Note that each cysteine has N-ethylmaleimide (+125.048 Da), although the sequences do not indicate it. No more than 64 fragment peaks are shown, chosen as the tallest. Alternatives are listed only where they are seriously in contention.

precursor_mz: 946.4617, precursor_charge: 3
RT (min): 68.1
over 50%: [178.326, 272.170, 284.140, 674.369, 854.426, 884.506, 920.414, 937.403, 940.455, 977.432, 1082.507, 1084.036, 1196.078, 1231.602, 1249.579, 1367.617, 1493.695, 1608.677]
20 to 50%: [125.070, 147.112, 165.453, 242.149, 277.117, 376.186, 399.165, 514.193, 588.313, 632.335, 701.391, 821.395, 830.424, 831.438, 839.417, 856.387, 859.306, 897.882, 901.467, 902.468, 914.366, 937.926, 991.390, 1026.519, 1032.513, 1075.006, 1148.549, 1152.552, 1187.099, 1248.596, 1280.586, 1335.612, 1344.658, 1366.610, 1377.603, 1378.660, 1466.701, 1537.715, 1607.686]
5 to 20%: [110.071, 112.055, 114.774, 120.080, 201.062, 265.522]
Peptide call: FEVASHDFGGIAIDN(deam)HQNPLPESTLK
P(correct): 95%
Calculated mass: 2836.3668 Da; Precursor mass error: -1.2 ppm; Backbone bonds with an ion: 14 of 25; Neutral mass: 2836.363 Da
Marked peaks: Imm-H at 110.071 | Imm-F at 120.080 | y1 at 147.112 | GIA internal at 242.149 | b2 at 277.117 | b3 at 376.186 | y11²⁺ at 632.335 | y6 at 674.369 | y23³⁺ at 821.395 | y15-H2O²⁺ at 830.424 | y15²⁺ at 839.417 | y24³⁺ at 854.426 | b16²⁺ at 856.387 | y8 at 884.506 | b17²⁺ at 920.414 | p-H2O³⁺ at 940.455 | b18²⁺ at 977.432 | y19²⁺ at 1026.519 | b20²⁺ at 1082.507 | y20²⁺ at 1084.036 | y21²⁺ at 1152.552 | y22²⁺ at 1196.078 | y23²⁺ at 1231.602 | b24-H2O²⁺ at 1280.586 | b13 at 1344.658

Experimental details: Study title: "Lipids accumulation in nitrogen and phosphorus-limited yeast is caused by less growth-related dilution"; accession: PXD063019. Species in the dataset: Yarrowia lipolytica and Rhodotorula toruloides. Conditions of this sample: strain: IFO0880; material: cells; method: label-free data-dependent acquisition, Orbitrap Fusion Lumos. Digestion enzyme: trypsin. Frag. method: HCD.